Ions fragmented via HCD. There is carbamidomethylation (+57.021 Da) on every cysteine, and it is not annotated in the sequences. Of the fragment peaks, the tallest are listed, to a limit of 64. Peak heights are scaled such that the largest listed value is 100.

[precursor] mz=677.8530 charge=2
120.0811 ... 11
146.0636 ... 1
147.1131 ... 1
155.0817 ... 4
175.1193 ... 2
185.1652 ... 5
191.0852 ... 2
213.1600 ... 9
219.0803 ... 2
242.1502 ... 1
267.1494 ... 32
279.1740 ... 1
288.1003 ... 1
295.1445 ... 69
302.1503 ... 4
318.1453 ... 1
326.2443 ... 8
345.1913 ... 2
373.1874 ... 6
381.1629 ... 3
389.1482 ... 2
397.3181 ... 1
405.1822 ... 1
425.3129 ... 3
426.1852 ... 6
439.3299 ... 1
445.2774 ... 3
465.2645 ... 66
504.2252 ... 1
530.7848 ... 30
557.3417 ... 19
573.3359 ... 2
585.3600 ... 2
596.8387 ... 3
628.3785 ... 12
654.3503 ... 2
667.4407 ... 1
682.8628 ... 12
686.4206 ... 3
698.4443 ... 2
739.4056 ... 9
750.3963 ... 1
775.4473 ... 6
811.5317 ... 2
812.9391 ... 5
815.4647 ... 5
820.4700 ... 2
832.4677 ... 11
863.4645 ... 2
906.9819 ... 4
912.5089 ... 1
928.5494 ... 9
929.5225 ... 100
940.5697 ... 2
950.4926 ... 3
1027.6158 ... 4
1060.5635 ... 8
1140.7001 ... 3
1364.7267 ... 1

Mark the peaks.
120.0811 Imm-F, 155.0817 PG internal, 175.1193 y1, 267.1494 a2, 295.1445 b2, 302.1503 PGF internal, 373.1874 PGFA internal, 426.1852 b3, 465.2645 y9++, 530.7848 y10++, 557.3417 y5, 628.3785 y6, 775.4473 y7, 832.4677 y8, 929.5225 y9, 1060.5635 y10

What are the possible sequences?
FFMPGFAPLTAR
Estimated confidence: 99%

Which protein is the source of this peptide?
Tubulin beta-3 chain (TUBB3, Q13509), residues 265 to 276.

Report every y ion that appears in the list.
y1, y5, y6, y7, y8, y9 and y10.

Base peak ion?
The ion at m/z 929.5225 is y9, corresponding to the last 9 residues (PGFAPLTAR), charge 1+.

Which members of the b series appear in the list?
b2 and b3.